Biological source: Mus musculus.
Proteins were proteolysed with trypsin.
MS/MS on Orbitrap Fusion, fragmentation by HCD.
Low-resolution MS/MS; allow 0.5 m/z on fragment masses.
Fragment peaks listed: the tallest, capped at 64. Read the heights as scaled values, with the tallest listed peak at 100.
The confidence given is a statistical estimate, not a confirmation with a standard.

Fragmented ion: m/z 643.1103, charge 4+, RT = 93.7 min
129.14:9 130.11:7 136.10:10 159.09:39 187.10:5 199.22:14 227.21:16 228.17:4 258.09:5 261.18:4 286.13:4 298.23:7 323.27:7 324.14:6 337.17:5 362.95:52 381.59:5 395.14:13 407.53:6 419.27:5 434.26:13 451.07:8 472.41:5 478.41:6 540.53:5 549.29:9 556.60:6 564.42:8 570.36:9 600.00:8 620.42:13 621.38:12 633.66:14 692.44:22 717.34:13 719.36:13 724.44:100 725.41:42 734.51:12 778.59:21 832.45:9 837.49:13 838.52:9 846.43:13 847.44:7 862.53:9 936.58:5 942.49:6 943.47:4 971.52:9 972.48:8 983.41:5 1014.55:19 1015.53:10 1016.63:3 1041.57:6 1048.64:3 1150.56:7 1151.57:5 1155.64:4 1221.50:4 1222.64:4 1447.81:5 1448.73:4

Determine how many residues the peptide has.
Its length is 27 residues.

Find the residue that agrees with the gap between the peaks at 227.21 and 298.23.
Observed 71.02, residue mass 71.04, matched to alanine (A).

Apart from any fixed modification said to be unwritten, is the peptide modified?
Negative.

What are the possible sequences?
LLAPPEAPGPAPPPAAWVIPGPATGPK
Confidence in the match: firm, 99%

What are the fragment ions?
y1-H2O = 129.14, W immonium = 159.09, a2 = 199.22, b2 = 227.21, b3 = 298.23, y8++ = 362.95, b4 or b8++ = 395.14, y9++ = 419.27, y6 = 570.36, b7 = 692.44, y8 = 724.44, y8 iso1 = 725.41, y16++ = 778.59, y9 = 837.49, b9 = 846.43, b9 iso1 = 847.44, y18++ = 862.53, y10 = 936.58, b11 = 1014.55, b11 iso1 = 1015.53, b16 = 1447.81, b16 iso1 = 1448.73

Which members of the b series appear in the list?
b2, b3, b7, b9, b11 and b16.

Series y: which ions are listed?
y6, y8, y9, y10, y16 and y18.